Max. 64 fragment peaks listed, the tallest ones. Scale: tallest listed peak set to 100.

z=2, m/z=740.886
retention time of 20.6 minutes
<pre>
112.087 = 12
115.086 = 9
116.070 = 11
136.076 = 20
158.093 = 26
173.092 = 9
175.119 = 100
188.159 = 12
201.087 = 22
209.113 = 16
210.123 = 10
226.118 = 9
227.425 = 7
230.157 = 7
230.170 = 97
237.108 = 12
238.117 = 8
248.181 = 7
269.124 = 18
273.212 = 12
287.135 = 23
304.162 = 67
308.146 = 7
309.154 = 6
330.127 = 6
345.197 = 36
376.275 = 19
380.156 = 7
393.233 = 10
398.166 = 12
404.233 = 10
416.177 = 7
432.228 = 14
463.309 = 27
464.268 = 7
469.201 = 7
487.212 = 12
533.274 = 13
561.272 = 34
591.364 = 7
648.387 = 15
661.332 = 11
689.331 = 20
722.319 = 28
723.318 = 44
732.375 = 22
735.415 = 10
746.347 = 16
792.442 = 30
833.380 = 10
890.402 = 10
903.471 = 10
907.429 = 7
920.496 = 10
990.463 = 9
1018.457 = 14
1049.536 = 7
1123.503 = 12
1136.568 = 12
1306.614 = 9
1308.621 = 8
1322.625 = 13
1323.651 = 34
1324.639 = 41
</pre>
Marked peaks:
230.17 → tag ion
345.20 → b1+
376.28 → y1+
404.23 → a2+
432.23 → b2+
463.31 → y2+
533.27 → a3+
561.27 → b3+
591.36 → y3+
648.39 → y4+
661.33 → a4+
689.33 → b4+
732.38 → precursor-NH3++
735.42 → y5+
746.35 → b5+
792.44 → y6+
833.38 → b6+
890.40 → b7+
903.47 → y7-NH3+
920.50 → y7+
990.46 → a8+
1018.46 → b8+
1049.54 → y8+
1136.57 → y9+
Peptide: [TMT6plex]-DSEQGSGQSK[TMT6plex] (confidence 0.99)
Mods: a TMT 6/10/11-plex tag on the N-terminus and a TMT 6/10/11-plex tag on K10; Calculated mass: 1479.7571 Da; Cleavages seen: 9 of 9; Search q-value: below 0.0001; Precursor neutral mass: 1479.757 Da; Order taken from the database: none

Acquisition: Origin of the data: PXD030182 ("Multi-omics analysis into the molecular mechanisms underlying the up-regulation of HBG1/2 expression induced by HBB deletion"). Sampled organism(s): Homo sapiens. Conditions of this sample: strain: HUDEP2; material: cells; mixed conditions: wild type and HBB knockout. The peptides result from digestion with trypsin. Precursors were fragmented using HCD; instrument: LTQ Orbitrap.